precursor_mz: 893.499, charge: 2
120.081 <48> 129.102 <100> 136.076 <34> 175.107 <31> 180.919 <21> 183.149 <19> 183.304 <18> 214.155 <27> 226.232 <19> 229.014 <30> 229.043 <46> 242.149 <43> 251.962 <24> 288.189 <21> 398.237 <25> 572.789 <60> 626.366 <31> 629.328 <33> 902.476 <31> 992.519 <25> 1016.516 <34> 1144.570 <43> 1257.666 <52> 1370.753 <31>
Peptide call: KNNGVLFENQLLQIGV - very high
Formula: C80H132N22O24
Calculated monoisotopic mass: 1784.9785 Da
Intensity explained: 60%
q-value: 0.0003
Ions assigned:
120.081 <48> [imm F] 129.102 <100> [?] 136.076 <34> [?] 175.107 <31> [y2] 180.919 <21> [?] 183.149 <19> [?] 183.304 <18> [?] 214.155 <27> [internal QL-CO] 226.232 <19> [?] 229.014 <30> [?] 229.043 <46> [?] 242.149 <43> [internal QL] 251.962 <24> [?] 288.189 <21> [y3] 398.237 <25> [y4-H2O] 572.789 <60> [b10 2+] 626.366 <31> [b6] 629.328 <33> [b11 2+] 902.476 <31> [b8] 992.519 <25> [?] 1016.516 <34> [b9] 1144.570 <43> [b10] 1257.666 <52> [b11] 1370.753 <31> [b12]

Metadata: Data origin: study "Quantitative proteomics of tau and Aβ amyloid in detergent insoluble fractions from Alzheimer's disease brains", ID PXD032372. Sample source (organism): Homo sapiens. Protease: Lys-N. Acquired on Orbitrap Eclipse with HCD.